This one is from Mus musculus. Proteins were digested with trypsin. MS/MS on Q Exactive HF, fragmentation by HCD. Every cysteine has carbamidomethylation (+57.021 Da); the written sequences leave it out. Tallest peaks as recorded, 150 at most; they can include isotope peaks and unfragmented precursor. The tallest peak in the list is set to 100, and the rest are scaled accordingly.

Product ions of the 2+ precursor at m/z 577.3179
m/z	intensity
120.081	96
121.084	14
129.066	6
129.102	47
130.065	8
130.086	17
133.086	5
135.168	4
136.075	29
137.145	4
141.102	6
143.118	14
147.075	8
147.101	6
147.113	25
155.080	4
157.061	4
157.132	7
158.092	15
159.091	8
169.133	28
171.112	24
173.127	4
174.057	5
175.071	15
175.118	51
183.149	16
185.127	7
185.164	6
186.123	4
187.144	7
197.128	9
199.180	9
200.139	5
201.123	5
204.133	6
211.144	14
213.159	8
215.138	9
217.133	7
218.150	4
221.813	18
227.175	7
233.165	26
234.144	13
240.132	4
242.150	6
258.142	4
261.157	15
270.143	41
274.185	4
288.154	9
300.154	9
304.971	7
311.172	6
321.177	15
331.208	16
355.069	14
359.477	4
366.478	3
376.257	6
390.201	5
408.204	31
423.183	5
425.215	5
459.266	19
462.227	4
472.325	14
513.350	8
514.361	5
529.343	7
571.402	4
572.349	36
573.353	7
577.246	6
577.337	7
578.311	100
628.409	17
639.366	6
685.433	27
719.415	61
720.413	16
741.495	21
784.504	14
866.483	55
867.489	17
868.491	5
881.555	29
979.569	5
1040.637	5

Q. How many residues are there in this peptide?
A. A total of 10 residues.

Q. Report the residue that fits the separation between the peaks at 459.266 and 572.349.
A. The spacing comes out at 113.083. That corresponds to leucine or isoleucine (L/I), residue mass 113.084.

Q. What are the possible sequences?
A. SSLFFLQGVR
Confidence: 0.99

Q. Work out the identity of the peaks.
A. 120.081 = F immonium; 719.415 = y6; 866.483 = y7; 175.118 = y1; 270.143 = b3-18; 572.349 = y5; 459.266 = y4; 867.489 = y7 M+1; 331.208 = y3; 720.413 = y6 M+1; 158.092 = y1-17; 175.071 = b2; 121.084 = F immonium M+1; 288.154 = b3; 147.075 = a2; 573.353 = y5 M+1; 868.491 = y7 M+2; 979.569 = y8; 157.061 = b2-18; 274.185 = y2

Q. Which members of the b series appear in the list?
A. b2 and b3.

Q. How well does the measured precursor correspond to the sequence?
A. Calculated m/z: 577.3218; error: -6.8 ppm.

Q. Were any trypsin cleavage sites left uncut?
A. None present.

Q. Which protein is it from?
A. Lysosome-associated membrane glycoprotein 1 (Lamp1, P11438), residues 285 to 294.